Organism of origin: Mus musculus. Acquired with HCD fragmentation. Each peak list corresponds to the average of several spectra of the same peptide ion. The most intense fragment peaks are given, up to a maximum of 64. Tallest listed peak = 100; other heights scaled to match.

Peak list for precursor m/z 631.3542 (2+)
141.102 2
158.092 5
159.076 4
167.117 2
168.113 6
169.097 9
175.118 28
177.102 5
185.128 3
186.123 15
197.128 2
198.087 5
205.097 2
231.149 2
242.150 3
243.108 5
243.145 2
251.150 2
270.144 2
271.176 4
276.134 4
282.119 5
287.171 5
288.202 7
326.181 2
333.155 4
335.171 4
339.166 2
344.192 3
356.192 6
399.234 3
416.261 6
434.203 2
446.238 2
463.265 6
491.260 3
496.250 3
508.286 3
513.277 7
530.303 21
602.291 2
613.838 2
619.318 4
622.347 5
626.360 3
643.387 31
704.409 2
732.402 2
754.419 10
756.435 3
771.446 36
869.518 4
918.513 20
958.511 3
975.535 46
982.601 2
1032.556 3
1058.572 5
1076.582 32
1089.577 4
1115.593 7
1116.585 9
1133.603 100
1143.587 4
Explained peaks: {"y1 +R": 175.118, "y2 +L": 288.202, "y3 +Q": 416.261, "y4 +N": 530.303, "y5 +L": 643.387, "y6 +Q": 771.446, "y7 +F": 918.513, "y8 +G": 975.535, "y9 +T": 1076.582, "y10 +G": 1133.603, "b2 +KG": 186.123, "b3 +T": 287.171, "b4 +G": 344.192, "b5 +F": 491.260, "b6 +Q": 619.318, "b7 +L": 732.402, "y1-NH3": 158.092, "y2-NH3": 271.176, "y3-NH3": 399.234, "y4-NH3": 513.277, "y5-NH3": 626.360, "y6-NH3": 754.419, "y8-NH3": 958.511, "y9-H2O": 1058.572, "y10-H2O": 1115.593, "y10-NH3": 1116.585, "b2-H2O": 168.113, "b2-NH3": 169.097, "b3-NH3": 270.144, "b4-H2O": 326.181, "b6-NH3": 602.291, "a5": 463.265, "a7": 704.409, "parent-H2O 2+": 622.347, "internal GT": 159.076, "internal GF-CO": 177.102, "internal GF": 205.097, "internal QL": 242.150, "internal NQ": 243.108, "internal FQ": 276.134, "internal GFQ": 333.155, "internal QLN": 356.192, "internal TGFQ": 434.203, "internal GFQL": 446.238}
Putative peptide: KGTGFQLNQLR - 0.99
PTMs: none; Formula: C55H92N18O16; Theoretical neutral mass: 1260.6939 Da; Bonds covered: 10 of 10; Organism: Mus musculus